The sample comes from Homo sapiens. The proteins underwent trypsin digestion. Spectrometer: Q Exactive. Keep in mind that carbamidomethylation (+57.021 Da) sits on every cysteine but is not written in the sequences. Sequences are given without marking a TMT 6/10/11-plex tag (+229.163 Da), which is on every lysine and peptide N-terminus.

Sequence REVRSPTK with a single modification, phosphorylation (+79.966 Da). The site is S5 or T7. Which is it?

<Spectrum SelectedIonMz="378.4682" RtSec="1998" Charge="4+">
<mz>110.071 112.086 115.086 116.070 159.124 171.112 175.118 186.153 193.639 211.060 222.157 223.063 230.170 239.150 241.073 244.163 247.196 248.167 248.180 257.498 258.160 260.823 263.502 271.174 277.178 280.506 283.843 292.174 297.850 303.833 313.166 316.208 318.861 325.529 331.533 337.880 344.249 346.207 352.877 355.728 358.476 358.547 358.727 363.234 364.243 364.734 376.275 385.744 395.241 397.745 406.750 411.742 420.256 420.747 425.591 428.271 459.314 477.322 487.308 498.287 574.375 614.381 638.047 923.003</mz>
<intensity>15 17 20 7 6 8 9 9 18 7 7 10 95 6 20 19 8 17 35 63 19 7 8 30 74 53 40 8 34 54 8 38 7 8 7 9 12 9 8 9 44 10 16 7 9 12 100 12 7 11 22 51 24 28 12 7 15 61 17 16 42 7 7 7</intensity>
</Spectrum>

When tested against b5^3 at 313.166, y2 at 477.322 and y3 at 574.375, the placement at S5 holds and the placement at T7 does not. The peptide is REVRS[Phospho]PTK; the site is S5.

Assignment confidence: near certain
Fragment ions:
ion	m/z
y1	376.275
y2	477.322
y3	574.375
b1^2	193.639
b2^2	258.160
b3	614.381
b4^2	385.744
b4^3	257.498
b5^3	313.166
y2-18	459.314
b2-17	498.287
b5-98^2	420.256
immonium R-17	112.086
whole tag	230.170